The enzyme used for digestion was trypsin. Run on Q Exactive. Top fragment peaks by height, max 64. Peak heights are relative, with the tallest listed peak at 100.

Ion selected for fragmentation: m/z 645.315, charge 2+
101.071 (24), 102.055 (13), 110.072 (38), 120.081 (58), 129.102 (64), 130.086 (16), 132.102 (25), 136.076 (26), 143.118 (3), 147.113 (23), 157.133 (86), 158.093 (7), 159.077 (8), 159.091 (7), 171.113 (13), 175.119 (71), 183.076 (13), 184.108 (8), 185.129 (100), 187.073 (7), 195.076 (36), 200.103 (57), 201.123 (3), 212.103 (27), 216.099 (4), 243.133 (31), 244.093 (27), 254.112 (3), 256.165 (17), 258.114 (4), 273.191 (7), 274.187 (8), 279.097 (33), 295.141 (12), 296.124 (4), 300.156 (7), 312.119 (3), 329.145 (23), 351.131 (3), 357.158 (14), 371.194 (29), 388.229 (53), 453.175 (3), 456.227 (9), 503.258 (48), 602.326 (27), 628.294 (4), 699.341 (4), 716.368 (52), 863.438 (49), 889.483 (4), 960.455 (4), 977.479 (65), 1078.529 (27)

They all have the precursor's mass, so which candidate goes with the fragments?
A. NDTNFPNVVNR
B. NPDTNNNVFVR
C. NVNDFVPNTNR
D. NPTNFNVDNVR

Answer D: NPTNFNVDNVR. Matched b and y fragment ions: 2 for A, 4 for B, 1 for C and 10 for D.

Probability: 99%
Fragment annotation: Imm-F 120.08 | y1-NH3 158.09 | y1 175.12 | a2 184.11 | b2-NH3 195.08 | b2 212.10 | int(TN) 216.10 | y2 274.19 | b3-H2O 295.14 | b3-NH3 296.12 | int(NVD) 329.15 | y3 388.23 | y4 503.26 | y5 602.33 | y6-NH3 699.34 | y6 716.37 | y7 863.44 | y8-NH3 960.46 | y8 977.48 | y9 1078.53